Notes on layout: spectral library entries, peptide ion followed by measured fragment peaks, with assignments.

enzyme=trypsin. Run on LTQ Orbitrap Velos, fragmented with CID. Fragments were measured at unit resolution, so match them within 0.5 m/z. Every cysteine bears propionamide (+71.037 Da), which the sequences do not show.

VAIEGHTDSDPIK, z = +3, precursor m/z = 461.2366
143.0 <2> 171.0 <5> [b2] 201.1 <1> 292.1 <3> 337.4 <1> 345.2 <1> 357.3 <6> [y3] 391.1 <1> 396.4 <3> 398.7 <1>
404.7 <8> 416.2 <1> 417.3 <1> 428.2 <1> 443.1 <2> 444.5 <2> 448.8 <2> 451.6 <18> 452.5 <10> 453.3 <1>
476.4 <1> 485.4 <5> [y9++] 504.1 <1> 513.4 <5> [b10++] 528.3 <1> 531.4 <3> 540.9 <3> 549.9 <13> [y10++] 558.2 <2> 559.3 <1>
560.4 <2> 574.6 <3> 583.6 <4> 584.3 <1> 597.5 <6> 606.5 <100> [y11++] 607.3 <3> 609.3 <3> [b12-H2O++] 625.0 <3> 627.3 <2>
630.4 <7> 631.4 <1> 633.0 <2> 642.0 <27> [y12++] 662.3 <2> 673.5 <1> 674.4 <1> 722.4 <4> 774.5 <3> 775.4 <2>
809.4 <2> 855.4 <1>
Posterior probability: 0.99

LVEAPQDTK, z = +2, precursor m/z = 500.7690
158.1 <1> 175.1 <6> 185.1 <16> [a2] 213.1 <24> [b2] 248.1 <4> [y2] 271.1 <7> 288.3 <1> 294.7 <2> [y5++] 307.2 <2> 310.2 <1>
342.2 <7> [b3] 343.5 <2> 363.1 <3> [y3] 371.3 <1> 377.0 <1> 385.1 <3> 385.8 <4> 391.0 <4> 394.9 <3> [y7++] 408.4 <1>
413.2 <11> [b4] 429.5 <2> 438.3 <1> 444.0 <9> 451.4 <3> 456.3 <1> 465.3 <2> 466.3 <2> 471.4 <1> 475.3 <1>
477.3 <1> 479.9 <1> 481.2 <2> 482.4 <10> [a5] 483.3 <15> 484.4 <4> 485.5 <4> 486.7 <3> 489.3 <9> 491.6 <14> [precursor-H2O++]
492.3 <8> 545.4 <2> 585.8 <3> 588.3 <23> [y5] 589.3 <3> [y5 isotope] 602.3 <4> 613.4 <4> 638.4 <1> [b6] 643.6 <2> 659.4 <24> [y6]
660.5 <3> [y6 isotope] 673.4 <2> 677.7 <1> 678.6 <1> 686.5 <5> 742.5 <2> 753.4 <6> [b7] 770.4 <5> [y7-H2O] 771.4 <1> 772.5 <2>
788.4 <100> [y7] 789.4 <14> [y7 isotope] 863.4 <2> 887.5 <2> [y8]
Posterior probability: 0.99

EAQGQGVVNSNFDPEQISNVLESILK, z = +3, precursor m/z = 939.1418
460.3 <17> [y4] 589.5 <14> [y5] 652.3 <15> [b7-H2O] 653.4 <9> 670.3 <20> [b7] 702.5 <23> [y6] 726.7 <15> 727.6 <8> 735.6 <100> [y13++] 736.6 <8>
751.4 <11> [b8-H2O] 752.5 <10> 769.3 <30> [b8] 793.2 <44> [y14++] 801.6 <9> [y7] 851.0 <13> [b16++] 866.6 <23> [y15++] 875.3 <11> 883.5 <15> [b9] 898.8 <20>
907.6 <69> [b17++] 908.5 <11> 915.6 <30> [y8] 916.6 <11> [y8 isotope] 920.7 <20> 921.7 <11> 923.8 <16> [y16++] 925.9 <14> 927.6 <9> 967.0 <8> [y17++]
967.8 <9> 1002.7 <92> [y9] 1003.7 <34> [y9 isotope] 1015.5 <12> 1024.3 <73> [y18++] 1025.1 <12> 1048.9 <8> 1057.7 <52> [b20++] 1058.6 <11> 1065.3 <9>
1073.8 <73> [y19++] 1074.6 <15> 1105.5 <7> 1114.3 <15> [b21++ or y20-H2O++] 1115.6 <29> [y10] 1116.7 <16> [y10 isotope] 1123.3 <9> [y20++] 1151.9 <23> [y21++] 1152.6 <8> 1178.8 <15> [b22++]
1213.4 <9> 1231.5 <25> [b12] 1232.6 <14> [b12 isotope] 1243.9 <23> 1244.7 <18> 1269.6 <8> 1270.4 <19> 1327.0 <7> 1329.6 <8> [b13-NH3] 1335.4 <22>
1346.6 <50> [b13] 1347.7 <26> [b13 isotope] 1469.8 <17> [y13] 1470.9 <10> [y13 isotope]
Posterior probability: 0.99